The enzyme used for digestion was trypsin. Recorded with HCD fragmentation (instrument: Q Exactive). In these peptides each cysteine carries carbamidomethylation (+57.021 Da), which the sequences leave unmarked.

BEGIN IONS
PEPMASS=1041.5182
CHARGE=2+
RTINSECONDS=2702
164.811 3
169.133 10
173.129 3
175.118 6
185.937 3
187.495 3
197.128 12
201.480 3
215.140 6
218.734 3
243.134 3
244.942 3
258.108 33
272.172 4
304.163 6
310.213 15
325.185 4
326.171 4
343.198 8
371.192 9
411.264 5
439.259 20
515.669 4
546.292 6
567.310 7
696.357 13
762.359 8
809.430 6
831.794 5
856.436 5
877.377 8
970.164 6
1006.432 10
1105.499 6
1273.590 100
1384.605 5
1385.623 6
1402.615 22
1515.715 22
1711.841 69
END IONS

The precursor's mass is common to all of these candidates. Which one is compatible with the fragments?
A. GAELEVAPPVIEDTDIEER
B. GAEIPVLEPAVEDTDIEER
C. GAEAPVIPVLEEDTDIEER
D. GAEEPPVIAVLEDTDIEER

Candidate B. Ion types: b and y; matched: 10 for A, 16 for B, 7 for C and 7 for D.

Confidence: high, 99%
Assignments: 175.118 [y1], 304.163 [y2], 546.292 [y4], 762.359 [y6], 877.377 [y7], 1006.432 [y8], 1105.499 [y9], 1273.590 [y11], 1402.615 [y12], 1515.715 [y13], 1711.841 [y15], 856.436 [y15²⁺], 258.108 [b3], 371.192 [b4], 567.310 [b6], 809.430 [b8], 1384.605 [y12-H2O], 1385.623 [y12-NH3], 343.198 [a4], 169.133 [int. PV-CO], 197.128 [int. PV], 215.140 [int. EI-CO], 243.134 [int. EI], 310.213 [int. IPV]